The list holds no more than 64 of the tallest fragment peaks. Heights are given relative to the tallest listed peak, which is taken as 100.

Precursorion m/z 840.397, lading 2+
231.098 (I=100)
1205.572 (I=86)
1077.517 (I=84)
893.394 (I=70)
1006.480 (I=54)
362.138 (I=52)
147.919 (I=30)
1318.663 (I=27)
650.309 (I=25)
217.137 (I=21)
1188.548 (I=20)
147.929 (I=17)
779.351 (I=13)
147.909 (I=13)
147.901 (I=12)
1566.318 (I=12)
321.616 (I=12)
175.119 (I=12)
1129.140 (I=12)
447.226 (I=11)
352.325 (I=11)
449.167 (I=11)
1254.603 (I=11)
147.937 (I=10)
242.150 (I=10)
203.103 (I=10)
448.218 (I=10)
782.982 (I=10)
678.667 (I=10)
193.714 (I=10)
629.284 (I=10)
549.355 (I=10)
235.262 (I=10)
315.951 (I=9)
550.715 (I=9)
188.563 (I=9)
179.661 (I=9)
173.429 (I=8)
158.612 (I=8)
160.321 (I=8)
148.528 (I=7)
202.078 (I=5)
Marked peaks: 175.12 y1; 203.10 a2; 231.10 b2; 242.15 internal IQ; 362.14 b3; 448.22 y4; 650.31 y6; 779.35 y7; 893.39 y8; 1006.48 y9; 1077.52 y10; 1188.55 y11-NH3; 1205.57 y11; 1318.66 y12
Peptide candidates:
1) TEMIQAINETTSGER (confidence 0.99)
Mods: none
Backbone bonds with an ion: 10 of 14
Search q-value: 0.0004
Protein match: EF-hand domain-containing protein (BVRB_4g091210, A0A0J8CKR1)
Protein positions: 169-183

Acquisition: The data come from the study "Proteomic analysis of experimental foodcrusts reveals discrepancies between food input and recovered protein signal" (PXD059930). Peptides were produced with trypsin as the protease. How were the spectra acquired? On Orbitrap Fusion, using HCD.